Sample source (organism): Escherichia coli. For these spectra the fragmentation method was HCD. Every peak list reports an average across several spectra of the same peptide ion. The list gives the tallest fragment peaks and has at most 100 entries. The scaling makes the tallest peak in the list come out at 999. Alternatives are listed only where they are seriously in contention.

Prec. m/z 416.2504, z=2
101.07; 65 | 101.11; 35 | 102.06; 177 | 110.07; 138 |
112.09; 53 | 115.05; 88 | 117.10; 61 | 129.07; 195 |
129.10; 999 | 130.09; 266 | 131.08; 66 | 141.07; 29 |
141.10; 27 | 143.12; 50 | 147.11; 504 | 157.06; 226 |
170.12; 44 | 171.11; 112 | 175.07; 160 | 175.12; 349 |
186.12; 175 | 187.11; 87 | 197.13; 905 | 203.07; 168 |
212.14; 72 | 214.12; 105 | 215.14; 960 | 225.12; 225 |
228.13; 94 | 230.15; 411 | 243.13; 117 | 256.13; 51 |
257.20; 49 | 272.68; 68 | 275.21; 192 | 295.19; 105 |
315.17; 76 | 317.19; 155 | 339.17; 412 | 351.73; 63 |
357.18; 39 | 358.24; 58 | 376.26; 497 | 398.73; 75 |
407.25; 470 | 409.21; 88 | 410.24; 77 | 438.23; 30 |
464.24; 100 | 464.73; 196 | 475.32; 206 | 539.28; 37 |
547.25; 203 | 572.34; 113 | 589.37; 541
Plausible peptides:
1. EINVTKK - 0.99
Mods: none
Calculated mass: 830.4862 Da
Backbone bonds with an ion: 6 of 6
Organism: Escherichia coli
Order not fixed by the main ion series: none
Labelled peaks: 129.10 is y1-H2O | 215.14 is a2 | 589.37 is y5 | 147.11 is y1 | 376.26 is y3 | 407.25 is precursor-H2O++ | 339.17 is b3-H2O | 230.15 is internal TK | 130.09 is y1-NH3 | 225.12 is b2-H2O | 475.32 is y4 | 275.21 is y2 | 102.06 is a1 | 186.12 is internal NV-CO | 243.13 is b2 | 572.34 is y5-NH3 | 295.19 is y5++ | 214.12 is internal NV | 228.13 is internal IN | 315.17 is internal NVT | 212.14 is internal TK-H2O | 351.73 is y6++ | 358.24 is y3-H2O | 257.20 is y2-H2O | 357.18 is b3 | 539.28 is b5-H2O | 101.11 is imm K | 438.23 is b4-H2O